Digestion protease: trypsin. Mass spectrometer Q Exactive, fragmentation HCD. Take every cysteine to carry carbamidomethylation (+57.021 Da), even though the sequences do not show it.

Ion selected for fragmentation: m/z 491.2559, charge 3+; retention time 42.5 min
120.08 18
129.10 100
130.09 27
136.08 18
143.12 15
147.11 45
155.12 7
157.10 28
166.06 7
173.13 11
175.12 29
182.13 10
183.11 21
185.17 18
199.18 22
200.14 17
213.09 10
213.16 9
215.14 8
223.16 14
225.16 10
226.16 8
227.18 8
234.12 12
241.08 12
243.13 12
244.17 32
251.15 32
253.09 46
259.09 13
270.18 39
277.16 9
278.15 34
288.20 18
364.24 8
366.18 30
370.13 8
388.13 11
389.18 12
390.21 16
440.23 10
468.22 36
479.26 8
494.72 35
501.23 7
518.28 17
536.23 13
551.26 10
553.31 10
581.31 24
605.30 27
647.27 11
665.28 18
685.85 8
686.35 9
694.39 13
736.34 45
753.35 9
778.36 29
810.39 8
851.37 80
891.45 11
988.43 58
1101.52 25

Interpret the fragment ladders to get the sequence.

Taking the precursor at m/z 491.2559 with its charge of 3+, we get a neutral mass of 1470.746 Da.

y ladder, read from the C-terminal end, beginning with water plus a proton (19.018):
y1 147.11: +128.09 = K
y2 278.15: +131.04 = M
y4 536.23: +258.08 = possibly E + E
y5 665.28: +129.05 = E
y6 778.36: +113.08 = L/I
y7 891.45: +113.09 = L/I
Delta mass, final y ion to intact peptide (MH+): 580.30 = an open gap

b series, N-terminal end first, starting from the mass of a proton (1.007):
b 468.22: +467.21 = an open gap
b 581.31: +113.09 = L/I
b 694.39: +113.08 = L/I

Partial sequence: [467.21]LLLE[258.08]MK. Mass does not tell L from I, so L stands for either.

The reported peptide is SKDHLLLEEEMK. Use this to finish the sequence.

- SKDH: calculated 467.213, observed 467.21
- EE: calculated 258.085, observed 258.08
Peptide mass: 1470.739 Da (calculated).

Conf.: 0.99
What each peak is: {"y1": 147.11, "y2": 278.15, "y4": 536.23, "y5": 665.28, "y6": 778.36, "y7": 891.45, "b4": 468.22, "b5": 581.31, "b6": 694.39, "y1-H2O": 129.10, "y1-NH3": 130.09, "y3-H2O": 389.18, "y5-H2O": 647.27, "a4": 440.23, "a5": 553.31, "int(HLL)": 364.24, "int(DHL)": 366.18, "int(EEE-H2O)": 370.13, "int(EEE)": 388.13, "int(DHLL)": 479.26}
Apparently also in the isolation window: VGVILHDMSQSQR [z=3] - b2 157.10, y1 175.12, y3 390.21, y5 605.30, y6 736.34, y7 851.37, y8 988.43, y9 1101.52